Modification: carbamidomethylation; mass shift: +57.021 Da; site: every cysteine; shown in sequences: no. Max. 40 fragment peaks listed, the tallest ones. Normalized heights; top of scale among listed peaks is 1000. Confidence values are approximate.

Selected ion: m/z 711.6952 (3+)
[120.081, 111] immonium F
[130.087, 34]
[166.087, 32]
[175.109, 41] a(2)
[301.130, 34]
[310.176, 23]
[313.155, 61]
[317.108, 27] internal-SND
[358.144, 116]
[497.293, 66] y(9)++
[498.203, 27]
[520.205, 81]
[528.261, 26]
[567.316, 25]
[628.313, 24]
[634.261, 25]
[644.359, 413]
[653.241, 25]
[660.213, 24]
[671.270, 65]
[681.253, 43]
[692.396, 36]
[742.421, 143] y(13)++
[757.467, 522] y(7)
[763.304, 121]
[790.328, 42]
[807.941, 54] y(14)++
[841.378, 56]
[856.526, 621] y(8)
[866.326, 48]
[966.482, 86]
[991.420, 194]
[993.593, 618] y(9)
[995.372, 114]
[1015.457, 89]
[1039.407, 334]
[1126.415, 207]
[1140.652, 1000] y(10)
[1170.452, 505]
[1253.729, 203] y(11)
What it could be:
1. TTSNDMTEIFHVLGIEAVR (prob. 90%)
Molecular formula: C92H149N25O31S
Calculated mass: 2132.0572 Da
Mass error: +3.1 ppm
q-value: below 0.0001
Residues whose order the peaks leave open: T1-D5, T7-E8, L13-R19

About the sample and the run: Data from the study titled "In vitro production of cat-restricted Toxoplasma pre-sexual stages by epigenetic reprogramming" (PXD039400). Species listed for the study: Homo sapiens and Toxoplasma gondii RH. Conditions of this sample: strain: RH AP2XII-1 mAID / AP2XI-2 mAID; material: infected human foreskin fibroblast cells; genotype: AP2XII-1 and AP2XI-2 conditional double knockdown (auxin-inducible degron); treatment: indole-3-acetic acid (AP2 depletion); time: 48 h; medium: DMEM with 10% fetal bovine serum. Protein cleavage by trypsin. Instrument: Q Exactive HF.